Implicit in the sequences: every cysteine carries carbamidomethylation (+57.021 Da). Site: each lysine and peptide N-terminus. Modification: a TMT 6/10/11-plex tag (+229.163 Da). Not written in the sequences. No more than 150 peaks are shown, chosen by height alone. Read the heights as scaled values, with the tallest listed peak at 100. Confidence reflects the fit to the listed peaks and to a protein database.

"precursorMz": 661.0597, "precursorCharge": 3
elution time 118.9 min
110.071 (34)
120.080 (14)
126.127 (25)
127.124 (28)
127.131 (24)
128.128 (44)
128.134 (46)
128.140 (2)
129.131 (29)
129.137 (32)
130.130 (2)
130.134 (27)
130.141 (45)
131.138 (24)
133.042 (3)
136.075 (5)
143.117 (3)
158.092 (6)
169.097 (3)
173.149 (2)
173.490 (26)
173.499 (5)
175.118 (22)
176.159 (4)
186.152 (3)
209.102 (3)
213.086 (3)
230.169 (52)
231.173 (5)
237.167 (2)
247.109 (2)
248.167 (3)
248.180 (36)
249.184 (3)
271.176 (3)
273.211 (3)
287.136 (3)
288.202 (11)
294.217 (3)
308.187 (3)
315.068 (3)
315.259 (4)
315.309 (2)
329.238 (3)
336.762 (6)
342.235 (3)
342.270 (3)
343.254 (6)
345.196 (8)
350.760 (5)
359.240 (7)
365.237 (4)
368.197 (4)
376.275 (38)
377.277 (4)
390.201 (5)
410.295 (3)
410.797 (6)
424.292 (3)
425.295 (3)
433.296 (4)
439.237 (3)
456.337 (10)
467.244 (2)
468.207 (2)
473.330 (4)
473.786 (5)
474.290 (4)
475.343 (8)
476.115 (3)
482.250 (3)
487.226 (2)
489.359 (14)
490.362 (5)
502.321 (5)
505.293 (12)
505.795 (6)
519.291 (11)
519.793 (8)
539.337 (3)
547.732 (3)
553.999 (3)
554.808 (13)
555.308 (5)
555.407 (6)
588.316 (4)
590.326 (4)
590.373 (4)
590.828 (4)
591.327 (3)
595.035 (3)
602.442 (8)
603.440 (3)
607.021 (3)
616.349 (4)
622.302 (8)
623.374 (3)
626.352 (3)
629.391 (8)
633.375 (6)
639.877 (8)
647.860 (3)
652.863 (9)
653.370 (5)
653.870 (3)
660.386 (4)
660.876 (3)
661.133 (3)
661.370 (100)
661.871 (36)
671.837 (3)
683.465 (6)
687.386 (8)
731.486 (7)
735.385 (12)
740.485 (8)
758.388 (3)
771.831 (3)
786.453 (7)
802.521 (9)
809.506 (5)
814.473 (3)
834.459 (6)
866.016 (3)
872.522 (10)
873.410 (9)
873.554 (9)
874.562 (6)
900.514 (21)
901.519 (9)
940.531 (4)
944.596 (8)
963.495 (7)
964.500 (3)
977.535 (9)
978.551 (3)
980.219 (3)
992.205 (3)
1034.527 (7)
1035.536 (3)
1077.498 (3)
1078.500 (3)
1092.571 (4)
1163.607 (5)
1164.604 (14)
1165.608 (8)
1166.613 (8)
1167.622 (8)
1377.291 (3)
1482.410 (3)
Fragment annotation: 376.275 = y1 +K | 489.359 = y2 +I | 602.442 = y3 +L | 731.486 = y4 +E | 802.521 = y5 +A | 873.554 = y6 +A | 944.596 = y7 +A | 343.254 = b1 +I | 456.337 = b2 +L | 555.407 = b3 +V | 683.465 = b4 +Q | 740.485 = b5 +G | 900.514 = b6 +C | 519.291 = b7++ +H | 554.808 = b8++ +A | 590.326 = b9++ +A | 315.259 = a1 | 872.522 = a6 | 110.071 = H immonium | 133.042 = C(cam) immonium | 230.169 = intact tag | 126.127 = reporter | 127.124 = reporter | 127.131 = reporter | 128.128 = reporter | 128.134 = reporter | 128.140 = reporter | 129.131 = reporter | 129.137 = reporter | 130.130 = reporter | 130.134 = reporter | 130.141 = reporter | 131.138 = reporter | 231.173 = intact tag isotope | 377.277 = y1 isotope | 490.362 = y2 isotope | 519.793 = b7++ isotope | 555.308 = b8++ isotope | 590.828 = b9++ isotope | 591.327 = b9++ 2nd isotope | 603.440 = y3 isotope | 874.562 = y6 isotope | 901.519 = b6 isotope
Likeliest peptide: ILVQGCHAAAELIK
Conf.: 0.99
PTMs: only the fixed ones
Monoisotopic mass: 1980.1596 Da
Mass error: -1.2 ppm
Intensity explained: 49%
Bonds covered: 13 of 13
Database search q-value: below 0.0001

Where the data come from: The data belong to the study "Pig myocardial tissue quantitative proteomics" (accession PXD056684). Sample: Sus scrofa domesticus. Conditions of this sample: strain: Large White; material: myocardial tissue. Digestion enzyme: trypsin. MS/MS on Orbitrap Fusion, fragmentation by HCD.